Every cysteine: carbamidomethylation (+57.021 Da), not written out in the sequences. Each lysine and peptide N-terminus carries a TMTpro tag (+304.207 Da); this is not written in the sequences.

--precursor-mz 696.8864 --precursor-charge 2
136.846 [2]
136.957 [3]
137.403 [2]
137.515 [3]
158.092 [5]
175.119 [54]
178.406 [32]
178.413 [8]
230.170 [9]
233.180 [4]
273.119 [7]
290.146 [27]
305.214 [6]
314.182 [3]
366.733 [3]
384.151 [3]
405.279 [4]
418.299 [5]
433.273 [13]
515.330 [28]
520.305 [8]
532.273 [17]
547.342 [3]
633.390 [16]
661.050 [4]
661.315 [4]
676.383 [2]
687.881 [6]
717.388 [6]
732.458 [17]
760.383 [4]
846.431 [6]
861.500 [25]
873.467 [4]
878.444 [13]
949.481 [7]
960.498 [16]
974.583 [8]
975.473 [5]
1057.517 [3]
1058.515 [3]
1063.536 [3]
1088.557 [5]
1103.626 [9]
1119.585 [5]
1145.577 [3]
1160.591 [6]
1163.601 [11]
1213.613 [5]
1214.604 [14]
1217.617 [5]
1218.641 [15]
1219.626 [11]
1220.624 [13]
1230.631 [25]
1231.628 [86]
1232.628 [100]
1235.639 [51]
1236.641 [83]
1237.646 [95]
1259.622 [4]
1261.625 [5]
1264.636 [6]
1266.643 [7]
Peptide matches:
  QSLVELEDR (confident, 99%)
Mods: only the fixed ones; Monoisotopic mass: 1391.7581 Da; Mass error: +0.1 ppm; Intensity explained: 26%; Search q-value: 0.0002; Protein: Ras-related protein Rab-20 (RAB20, Q9NX57); Location: 86-94; Species: Homo sapiens; Order not fixed by the main ion series: none
Marked peaks: [(158.092, "y(1)-NH3"), (175.119, "y(1)"), (273.119, "y(2)-NH3"), (290.146, "y(2)"), (305.214, "intact tag"), (405.279, "a(1)"), (433.273, "b(1)"), (520.305, "b(2)"), (532.273, "y(4)"), (633.390, "b(3)"), (661.315, "y(5)"), (687.881, "prec-H2O^2"), (732.458, "b(4)"), (760.383, "y(6)"), (861.500, "b(5)"), (873.467, "y(7)"), (960.498, "y(8)"), (974.583, "b(6)"), (1103.626, "b(7)")]

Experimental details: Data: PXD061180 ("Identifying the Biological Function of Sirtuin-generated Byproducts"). Organism(s): Homo sapiens. Conditions of this sample: strain: HCT116; material: cell lysate; extract: soluble fraction after 48-58 °C heat gradient; multiplexed treatments: water control, O-acetyl-ADP-ribose, ADP-ribose, nicotinamide, NAD, AMP (1 mM each). The proteins underwent trypsin digestion. The instrument was Orbitrap Fusion Lumos, and the fragmentation method was HCD.